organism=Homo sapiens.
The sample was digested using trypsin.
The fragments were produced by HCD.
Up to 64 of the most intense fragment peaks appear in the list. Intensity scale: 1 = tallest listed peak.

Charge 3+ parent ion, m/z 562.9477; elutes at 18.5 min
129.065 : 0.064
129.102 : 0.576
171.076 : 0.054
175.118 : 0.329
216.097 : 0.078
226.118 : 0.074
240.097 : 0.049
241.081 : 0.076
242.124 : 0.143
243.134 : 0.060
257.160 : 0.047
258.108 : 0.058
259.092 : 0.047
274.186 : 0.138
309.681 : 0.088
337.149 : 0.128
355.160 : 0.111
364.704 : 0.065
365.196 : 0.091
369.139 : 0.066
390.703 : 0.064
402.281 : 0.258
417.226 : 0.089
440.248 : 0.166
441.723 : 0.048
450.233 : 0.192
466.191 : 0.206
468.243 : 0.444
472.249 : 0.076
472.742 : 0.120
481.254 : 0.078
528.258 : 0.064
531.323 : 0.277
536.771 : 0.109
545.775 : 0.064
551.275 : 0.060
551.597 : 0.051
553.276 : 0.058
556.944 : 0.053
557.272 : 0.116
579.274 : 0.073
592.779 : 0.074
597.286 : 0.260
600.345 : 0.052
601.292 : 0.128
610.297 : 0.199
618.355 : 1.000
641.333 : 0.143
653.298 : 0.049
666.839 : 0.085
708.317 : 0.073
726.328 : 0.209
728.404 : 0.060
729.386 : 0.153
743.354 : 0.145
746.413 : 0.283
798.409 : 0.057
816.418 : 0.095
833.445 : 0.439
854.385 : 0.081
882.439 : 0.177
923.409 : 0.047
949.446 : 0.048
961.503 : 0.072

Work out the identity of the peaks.
y1 (175.118); y2 (274.186); y3 (402.281); y4 (531.323); y5 (618.355); y5^2 (309.681); y6 (746.413); y7 (833.445); y7^2 (417.226); y8 (961.503); y8^2 (481.254); y9^2 (545.775); y10^2 (610.297); y11^2 (666.839); b3 (355.160); b4 (468.243); b5 (597.286); b6 (726.328); b7 (854.385); y2-NH3 (257.160); y5-H2O (600.345); y6-H2O (728.404); y6-NH3 (729.386); y6-H2O^2 (364.704); y6-NH3^2 (365.196); y7-NH3 (816.418); y8-H2O^2 (472.249); y8-NH3^2 (472.742); y9-H2O^2 (536.771); y10-H2O^2 (601.292); b3-H2O (337.149); b4-H2O (450.233); b5-H2O (579.274); b6-H2O (708.317); b8-H2O (923.409); a4 (440.248); parent-H2O^3 (556.944); parent-NH3^3 (557.272); int QS (216.097); int EQ-H2O (240.097); int EE-H2O (241.081); int IE (243.134); int EQ (258.108); int EE (259.092)

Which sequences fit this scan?
[-17.0265]-QDKIEEQSQSEKVR [99%]

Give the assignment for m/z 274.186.
m/z 274.186 is y2: the last 2 residues (VR), charge 1+.